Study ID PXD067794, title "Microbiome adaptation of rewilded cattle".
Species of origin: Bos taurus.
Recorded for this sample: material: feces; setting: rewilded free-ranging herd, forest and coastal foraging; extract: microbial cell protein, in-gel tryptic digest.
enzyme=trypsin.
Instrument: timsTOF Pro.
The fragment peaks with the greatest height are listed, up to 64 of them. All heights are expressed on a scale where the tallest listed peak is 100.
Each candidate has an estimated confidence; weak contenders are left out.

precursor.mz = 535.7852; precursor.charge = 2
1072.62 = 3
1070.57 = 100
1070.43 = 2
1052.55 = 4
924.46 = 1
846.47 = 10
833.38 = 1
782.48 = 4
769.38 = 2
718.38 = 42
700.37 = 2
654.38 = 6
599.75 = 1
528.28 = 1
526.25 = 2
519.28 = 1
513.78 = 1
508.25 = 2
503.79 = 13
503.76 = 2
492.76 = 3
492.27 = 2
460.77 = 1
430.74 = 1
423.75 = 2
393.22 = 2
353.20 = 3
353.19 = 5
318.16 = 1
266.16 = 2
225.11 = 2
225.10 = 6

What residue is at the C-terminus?
Lysine (K)

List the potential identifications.
* SHKPLDM[+15.9949]VK: 99%

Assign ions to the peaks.
mz,ion
1070.57,parent
718.38,y6
503.79,parent-CH4SO^2+
846.47,y7
225.10,b2
654.38,y6-CH4SO
353.19,b3
782.48,y7-CH4SO
492.27,y8^2+
700.37,y6-H2O
393.22,y3
423.75,y7^2+
508.25,y4
924.46,b8